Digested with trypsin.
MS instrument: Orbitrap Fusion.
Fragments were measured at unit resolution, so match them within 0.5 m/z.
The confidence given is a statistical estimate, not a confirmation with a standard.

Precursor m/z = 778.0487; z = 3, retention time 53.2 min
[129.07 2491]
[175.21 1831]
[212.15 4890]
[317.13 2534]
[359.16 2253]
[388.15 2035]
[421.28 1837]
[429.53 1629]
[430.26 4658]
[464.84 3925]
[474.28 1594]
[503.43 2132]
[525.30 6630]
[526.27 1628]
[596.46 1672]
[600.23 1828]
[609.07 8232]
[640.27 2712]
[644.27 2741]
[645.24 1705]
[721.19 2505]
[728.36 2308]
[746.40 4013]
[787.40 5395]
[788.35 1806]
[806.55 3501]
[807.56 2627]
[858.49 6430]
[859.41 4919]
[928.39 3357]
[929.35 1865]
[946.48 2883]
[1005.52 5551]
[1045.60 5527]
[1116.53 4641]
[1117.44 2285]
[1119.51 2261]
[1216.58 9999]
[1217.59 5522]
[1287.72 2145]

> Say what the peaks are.
m/z 175.21: y(1) +R
m/z 317.13: y(3) +AA
m/z 388.15: y(4) +A
m/z 525.30: y(5) +H
m/z 640.27: y(6) +D
m/z 787.40: y(7) +F
m/z 858.49: y(8) +A
m/z 1005.52: y(9) +F
m/z 503.43: y(9)++
m/z 1119.51: y(10) +N
m/z 1216.58: y(11) +P
m/z 609.07: y(11)++
m/z 1287.72: y(12) +A
m/z 644.27: y(12)++
m/z 746.40: b(8)
m/z 946.48: b(10) +IS
m/z 1045.60: b(11) +V
m/z 1116.53: b(12) +A
m/z 928.39: b(10)-H2O
m/z 728.36: b(8)-H2O or y(14)-H2O++
m/z 526.27: y(5) 13C
m/z 788.35: y(7) 13C
m/z 929.35: b(10)-H2O 13C
m/z 1117.44: b(12) 13C
m/z 1217.59: y(11) 13C

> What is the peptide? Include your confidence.
KEGDTGGTISVAPNFAFDHAAAR
Certainty: confident, 99%

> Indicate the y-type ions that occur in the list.
y1, y3, y4, y5, y6, y7, y8, y9, y10, y11 and y12.